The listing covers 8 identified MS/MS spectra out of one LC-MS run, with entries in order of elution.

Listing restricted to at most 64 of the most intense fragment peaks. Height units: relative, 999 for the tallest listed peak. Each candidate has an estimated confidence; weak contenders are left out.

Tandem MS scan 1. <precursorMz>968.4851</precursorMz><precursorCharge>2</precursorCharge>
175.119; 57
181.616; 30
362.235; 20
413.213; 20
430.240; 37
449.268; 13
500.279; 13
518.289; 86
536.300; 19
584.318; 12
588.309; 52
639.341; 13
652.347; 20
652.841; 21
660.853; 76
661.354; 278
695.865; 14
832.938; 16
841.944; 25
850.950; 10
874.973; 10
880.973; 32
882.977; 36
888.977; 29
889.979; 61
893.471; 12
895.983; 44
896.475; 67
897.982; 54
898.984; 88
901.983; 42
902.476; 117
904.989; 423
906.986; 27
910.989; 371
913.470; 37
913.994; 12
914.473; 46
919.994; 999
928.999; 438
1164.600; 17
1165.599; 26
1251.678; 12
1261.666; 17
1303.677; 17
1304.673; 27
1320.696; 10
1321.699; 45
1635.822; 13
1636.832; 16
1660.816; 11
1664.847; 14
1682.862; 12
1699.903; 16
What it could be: {"[+304.2071]-GSS[+79.9663]PGPRPVEGTPASR": "high"}
Elemental formula: C72[13C]7H132N23[15N]2O29P; Organism: Homo sapiens
Annotated peaks: 175.119 (y1+ +R); 430.240 (y4+ +PAS); 588.309 (y6+ +GT); 913.470 (y9+ +PVE); 1320.696 (y13+); 660.853 (y13++); 362.235 (b1+ +[+304.2071]-G); 449.268 (b2+ +S); 413.213 (y4-NH3+); 1303.677 (y13-NH3+); 518.289 (b3-H3PO4+)

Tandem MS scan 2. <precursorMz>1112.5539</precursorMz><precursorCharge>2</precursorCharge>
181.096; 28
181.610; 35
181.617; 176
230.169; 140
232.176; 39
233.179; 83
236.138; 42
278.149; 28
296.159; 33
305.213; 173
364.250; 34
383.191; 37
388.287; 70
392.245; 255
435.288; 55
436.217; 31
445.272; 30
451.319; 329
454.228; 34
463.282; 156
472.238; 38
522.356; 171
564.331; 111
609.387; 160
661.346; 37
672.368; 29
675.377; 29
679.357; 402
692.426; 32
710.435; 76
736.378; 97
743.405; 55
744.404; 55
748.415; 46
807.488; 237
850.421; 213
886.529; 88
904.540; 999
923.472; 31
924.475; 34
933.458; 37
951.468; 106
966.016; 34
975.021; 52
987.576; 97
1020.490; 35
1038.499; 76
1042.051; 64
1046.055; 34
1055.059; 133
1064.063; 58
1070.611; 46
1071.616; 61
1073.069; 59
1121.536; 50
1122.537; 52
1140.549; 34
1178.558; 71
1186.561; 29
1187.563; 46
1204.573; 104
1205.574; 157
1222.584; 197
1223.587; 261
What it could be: {"[+304.2071]-SATDGNTSTT[+79.9663]PPTSAK[+304.2071]": "high"}
Elemental formula: C77[13C]14H153N20[15N]4O37P; Organism: Homo sapiens
Annotated peaks: 451.319 (y1+ +K[+304.2071]); 522.356 (y2+ +A); 609.387 (y3+ +S); 710.435 (y4+ +T); 807.488 (y5+ +P); 904.540 (y6+ +P); 392.245 (b1+ +[+304.2071]-S); 463.282 (b2+ +A); 564.331 (b3+ +T); 679.357 (b4+ +D); 736.378 (b5+ +G); 850.421 (b6+ +N); 951.468 (b7+ +T); 1038.499 (b8+ +S); 692.426 (y4-H2O+); 886.529 (y6-H2O+); 987.576 (y7-H3PO4+); 445.272 (b2-H2O+); 661.346 (b4-H2O+); 933.458 (b7-H2O+); 1020.490 (b8-H2O+); 1121.536 (b9-H2O+); 1222.584 (b10-H3PO4+); 364.250 (a1+); 435.288 (a2+); 923.472 (a7+); 278.149 (int. PPT-H2O); 296.159 (int. PPT); 383.191 (int. PPTS); 454.228 (int. PPTSA); 305.213 (intact tag); 924.475 (a7+ 13C); 1122.537 (b9-H2O+ 13C); 1223.587 (b10-H3PO4+ 13C)

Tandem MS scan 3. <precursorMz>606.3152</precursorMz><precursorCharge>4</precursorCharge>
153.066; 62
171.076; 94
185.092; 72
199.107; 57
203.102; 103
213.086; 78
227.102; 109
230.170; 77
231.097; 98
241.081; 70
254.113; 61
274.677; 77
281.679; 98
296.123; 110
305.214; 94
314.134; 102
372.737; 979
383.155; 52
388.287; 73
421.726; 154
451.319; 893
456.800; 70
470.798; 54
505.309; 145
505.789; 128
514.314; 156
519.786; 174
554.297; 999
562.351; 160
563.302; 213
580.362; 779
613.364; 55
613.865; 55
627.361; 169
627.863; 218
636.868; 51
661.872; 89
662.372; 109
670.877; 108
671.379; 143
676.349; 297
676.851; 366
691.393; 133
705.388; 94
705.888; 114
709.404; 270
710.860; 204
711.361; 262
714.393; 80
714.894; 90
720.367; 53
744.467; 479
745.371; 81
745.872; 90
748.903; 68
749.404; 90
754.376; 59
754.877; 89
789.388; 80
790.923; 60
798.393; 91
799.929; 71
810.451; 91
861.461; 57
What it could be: {"[+304.2071]-SRLT[+79.9663]PVSPESSSTEEK[+304.2071]": "high", "[+304.2071]-S[+79.9663]RLTPVSPESSSTEEK[+304.2071]": "very low"}
Elemental formula: C87[13C]14H171N22[15N]4O39P; Organism: Homo sapiens
Annotated peaks, assuming the first: 451.319 (y1+ +K[+304.2071]); 580.362 (y2+ +E); 709.404 (y3+ +E); 810.451 (y4+ +T); 274.677 (b2++ +[+304.2071]-SR); 421.726 (b4++ +LT[+79.9663]); 519.786 (b6++ +PV); 563.302 (b7++ +S); 676.349 (b9++ +PE); 562.351 (y2-H2O+); 281.679 (y2-H2O++); 691.393 (y3-H2O+); 744.467 (b4-H3PO4+); 372.737 (b4-H3PO4++); 470.798 (b6-H3PO4++); 514.314 (b7-H3PO4++); 554.297 (b7-H2O++); 627.361 (b9-H3PO4++); 670.877 (b10-H3PO4++); 710.860 (b10-H2O++); 714.393 (b11-H3PO4++); 754.376 (b11-H2O++); 185.092 (int. SP); 199.107 (int. PE-CO); 203.102 (int. TE-CO); 213.086 (int. TE-H2O); 227.102 (int. PE); 231.097 (int. TE); 296.123 (int. SPE-H2O); 314.134 (int. SPE); 305.214 (intact tag); 627.863 (b9-H3PO4++ 13C); 671.379 (b10-H3PO4++ 13C); 676.851 (b9++ 13C); 711.361 (b10-H2O++ 13C); 714.894 (b11-H3PO4++ 13C); 754.877 (b11-H2O++ 13C)

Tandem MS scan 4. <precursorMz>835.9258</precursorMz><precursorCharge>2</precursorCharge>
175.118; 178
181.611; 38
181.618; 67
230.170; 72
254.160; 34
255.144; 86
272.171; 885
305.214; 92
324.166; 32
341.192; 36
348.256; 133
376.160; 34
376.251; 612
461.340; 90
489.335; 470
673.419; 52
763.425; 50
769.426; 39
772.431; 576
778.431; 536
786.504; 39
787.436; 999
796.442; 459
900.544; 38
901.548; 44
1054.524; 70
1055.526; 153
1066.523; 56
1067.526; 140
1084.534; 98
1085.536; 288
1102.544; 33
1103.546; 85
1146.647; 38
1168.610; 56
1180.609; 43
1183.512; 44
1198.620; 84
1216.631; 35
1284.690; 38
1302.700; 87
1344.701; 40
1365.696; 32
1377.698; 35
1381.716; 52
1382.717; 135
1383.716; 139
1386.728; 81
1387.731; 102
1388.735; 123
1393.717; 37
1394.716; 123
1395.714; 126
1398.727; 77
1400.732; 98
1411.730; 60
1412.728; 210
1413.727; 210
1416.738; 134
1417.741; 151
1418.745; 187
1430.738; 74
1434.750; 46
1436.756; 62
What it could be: {"[+304.2071]-ALPSLNTGSSS[+79.9663]PR": "high"}
Elemental formula: C61[13C]7H117N18[15N]2O26P; Organism: Homo sapiens
Annotated peaks: 175.118 (y1+ +R); 272.171 (y2+ +P); 376.251 (b1+ +[+304.2071]-A); 489.335 (b2+ +L); 673.419 (b4+ +PS); 786.504 (b5+ +L); 900.544 (b6+ +N); 254.160 (y2-H2O+); 255.144 (y2-NH3+); 341.192 (y3-H3PO4+); 1084.534 (y11-H3PO4+); 348.256 (a1+); 461.340 (a2+); 305.214 (intact tag)

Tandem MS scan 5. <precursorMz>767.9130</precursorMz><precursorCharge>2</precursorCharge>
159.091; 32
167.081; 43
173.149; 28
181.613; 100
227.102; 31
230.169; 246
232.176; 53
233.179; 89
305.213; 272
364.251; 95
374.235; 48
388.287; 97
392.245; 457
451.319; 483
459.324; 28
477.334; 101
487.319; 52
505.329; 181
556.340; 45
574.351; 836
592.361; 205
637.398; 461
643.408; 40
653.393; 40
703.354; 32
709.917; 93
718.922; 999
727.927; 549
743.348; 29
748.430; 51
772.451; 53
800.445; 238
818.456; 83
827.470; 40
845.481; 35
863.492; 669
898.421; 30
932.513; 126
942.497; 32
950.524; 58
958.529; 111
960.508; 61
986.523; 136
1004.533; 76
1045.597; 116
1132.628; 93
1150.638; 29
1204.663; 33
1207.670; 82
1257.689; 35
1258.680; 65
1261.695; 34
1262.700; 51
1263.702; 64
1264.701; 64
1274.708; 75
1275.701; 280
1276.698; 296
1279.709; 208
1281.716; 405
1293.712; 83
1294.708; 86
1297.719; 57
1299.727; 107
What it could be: {"[+304.2071]-SIS[+79.9663]PEWK[+304.2071]": "very high"}
Elemental formula: C55[13C]14H110N11[15N]4O21P; Organism: Homo sapiens
Annotated peaks: 451.319 (y1+ +K[+304.2071]); 637.398 (y2+ +W); 863.492 (y4+ +PE); 392.245 (b1+ +[+304.2071]-S); 505.329 (b2+ +I); 898.421 (b5+ +S[+79.9663]PE); 748.430 (y3-H2O+); 845.481 (y4-H2O+); 932.513 (y5-H3PO4+); 1045.597 (y6-H3PO4+); 487.319 (b2-H2O+); 574.351 (b3-H3PO4+); 800.445 (b5-H3PO4+); 986.523 (b6-H3PO4+); 364.251 (a1+); 477.334 (a2+); 718.922 (parent-H3PO4++); 227.102 (int. PE); 159.091 (imm. W); 305.213 (intact tag)

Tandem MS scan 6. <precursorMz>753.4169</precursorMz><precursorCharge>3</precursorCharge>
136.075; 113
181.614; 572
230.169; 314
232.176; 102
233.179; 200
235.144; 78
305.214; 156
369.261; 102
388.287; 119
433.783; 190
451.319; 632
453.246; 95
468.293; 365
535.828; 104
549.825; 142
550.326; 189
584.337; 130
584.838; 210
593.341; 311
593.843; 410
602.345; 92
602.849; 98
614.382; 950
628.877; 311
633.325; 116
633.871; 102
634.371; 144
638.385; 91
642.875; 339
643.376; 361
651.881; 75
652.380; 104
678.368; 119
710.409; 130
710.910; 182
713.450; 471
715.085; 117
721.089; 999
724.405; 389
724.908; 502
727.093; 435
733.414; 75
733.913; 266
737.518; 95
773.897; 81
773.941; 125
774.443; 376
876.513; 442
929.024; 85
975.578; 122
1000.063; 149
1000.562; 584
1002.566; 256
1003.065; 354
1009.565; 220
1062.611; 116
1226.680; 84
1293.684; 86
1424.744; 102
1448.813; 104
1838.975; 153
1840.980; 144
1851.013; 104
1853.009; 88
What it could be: {"[+304.2071]-K[+304.2071]ES[+79.9663]YSVYVYK[+304.2071]": "very high"}
Elemental formula: C84[13C]21H164N15[15N]6O30P
Annotated peaks: 451.319 (y1+ +K[+304.2071]); 614.382 (y2+ +Y); 713.450 (y3+ +V); 876.513 (y4+ +Y); 975.578 (y5+ +V); 1062.611 (y6+ +S); 737.518 (b1+ +[+304.2071]-K[+304.2071]); 369.261 (b1++); 433.783 (b2++ +E); 468.293 (b3-H3PO4++); 549.825 (b4-H3PO4++); 593.341 (b5-H3PO4++); 633.325 (b5-H2O++); 642.875 (b6-H3PO4++); 724.405 (b7-H3PO4++); 773.941 (b8-H3PO4++); 136.075 (imm. Y); 305.214 (intact tag); 550.326 (b4-H3PO4++ 13C); 593.843 (b5-H3PO4++ 13C); 643.376 (b6-H3PO4++ 13C); 724.908 (b7-H3PO4++ 13C)

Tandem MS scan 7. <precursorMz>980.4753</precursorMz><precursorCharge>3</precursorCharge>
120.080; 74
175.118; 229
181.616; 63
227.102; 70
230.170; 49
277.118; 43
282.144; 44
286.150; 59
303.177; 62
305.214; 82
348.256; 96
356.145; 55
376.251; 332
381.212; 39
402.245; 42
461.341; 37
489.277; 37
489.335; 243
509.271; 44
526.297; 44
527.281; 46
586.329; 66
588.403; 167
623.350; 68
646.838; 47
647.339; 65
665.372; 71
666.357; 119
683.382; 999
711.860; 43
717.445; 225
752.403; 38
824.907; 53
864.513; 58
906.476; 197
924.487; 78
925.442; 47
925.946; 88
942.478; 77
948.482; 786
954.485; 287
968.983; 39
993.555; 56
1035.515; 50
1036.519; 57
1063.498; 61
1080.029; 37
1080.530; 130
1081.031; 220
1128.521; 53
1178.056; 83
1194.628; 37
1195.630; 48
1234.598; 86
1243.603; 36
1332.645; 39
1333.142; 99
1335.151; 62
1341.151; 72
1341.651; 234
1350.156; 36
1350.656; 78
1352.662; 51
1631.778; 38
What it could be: {"[+304.2071]-ALVEFESNPEETREPGS[+79.9663]PPSVQR": "high"}
Elemental formula: C117[13C]7H197N32[15N]2O46P; Organism: Homo sapiens
Annotated peaks: 175.118 (y1+ +R); 303.177 (y2+ +Q); 402.245 (y3+ +V); 489.277 (y4+ +S); 586.329 (y5+ +P); 683.382 (y6+ +P); 376.251 (b1+ +[+304.2071]-A); 489.335 (b2+ +L); 588.403 (b3+ +V); 717.445 (b4+ +E); 864.513 (b5+ +F); 993.555 (b6+ +E); 1194.628 (b8+ +SN); 286.150 (y2-NH3+); 665.372 (y6-H2O+); 666.357 (y6-NH3+); 752.403 (y7-H3PO4+); 906.476 (y9-H3PO4+); 1035.515 (y10-H3PO4+); 646.838 (y12-H3PO4++); 1036.519 (b16-H2O++); 1080.029 (b17-H3PO4++); 348.256 (a1+); 461.341 (a2+); 227.102 (int. PE); 277.118 (int. EF); 282.144 (int. PPS); 356.145 (int. PEE); 381.212 (int. PPSV); 509.271 (int. PPSVQ); 120.080 (imm. F); 305.214 (intact tag); 647.339 (y12-H3PO4++ 13C); 1195.630 (b8+ 13C)

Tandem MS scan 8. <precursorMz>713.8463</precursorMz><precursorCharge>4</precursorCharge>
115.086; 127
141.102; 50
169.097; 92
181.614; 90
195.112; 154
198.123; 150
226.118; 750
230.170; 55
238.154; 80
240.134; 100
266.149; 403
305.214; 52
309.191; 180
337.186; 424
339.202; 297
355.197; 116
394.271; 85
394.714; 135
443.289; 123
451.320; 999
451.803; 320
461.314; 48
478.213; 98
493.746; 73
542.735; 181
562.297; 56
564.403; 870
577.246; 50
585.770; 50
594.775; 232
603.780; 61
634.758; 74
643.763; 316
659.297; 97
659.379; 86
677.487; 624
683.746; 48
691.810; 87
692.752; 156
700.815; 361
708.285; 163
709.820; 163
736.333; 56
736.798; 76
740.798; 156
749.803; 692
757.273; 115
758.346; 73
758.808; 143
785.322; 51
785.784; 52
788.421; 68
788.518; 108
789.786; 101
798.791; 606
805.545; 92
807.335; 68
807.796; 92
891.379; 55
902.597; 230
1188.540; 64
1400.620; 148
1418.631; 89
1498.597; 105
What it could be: {"[+304.2071]-RES[+79.9663]ES[+79.9663]ESDETPPAAPQLIK[+304.2071]": "very high"}
Elemental formula: C103[13C]14H194N26[15N]4O47P2; Organism: Homo sapiens
Annotated peaks: 451.320 (y1+ +K[+304.2071]); 564.403 (y2+ +I); 677.487 (y3+ +L); 805.545 (y4+ +Q); 902.597 (y5+ +P); 451.803 (y5++); 461.314 (b1+ +[+304.2071]-R); 692.752 (b8++); 757.273 (b9++ +E); 807.796 (b10++ +T); 788.518 (y4-NH3+); 443.289 (y5-NH3++); 659.379 (b3-H3PO4+); 788.421 (b4-H3PO4+); 394.714 (b4-H3PO4++); 478.213 (b5-H3PO4++); 542.735 (b6-H3PO4++); 643.763 (b8-H3PO4++); 683.746 (b8-H2O++); 708.285 (b9-H3PO4++); 758.808 (b10-H3PO4++); 798.791 (b10-H2O++); 807.335 (b11-H3PO4++); 891.379 (b13-H3PO4++); 141.102 (int. PA-CO); 169.097 (int. PA); 195.112 (int. PP); 198.123 (int. PQ-CO); 226.118 (int. PQ); 240.134 (int. PAA); 266.149 (int. PPA); 337.186 (int. PPAA); 339.202 (int. PQL); 562.297 (int. PPAAPQ); 305.214 (intact tag)

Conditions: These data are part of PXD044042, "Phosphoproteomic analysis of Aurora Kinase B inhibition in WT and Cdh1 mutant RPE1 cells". The sample was obtained from Homo sapiens. enzyme=trypsin. MS instrument: Orbitrap Eclipse | fragmentation: HCD.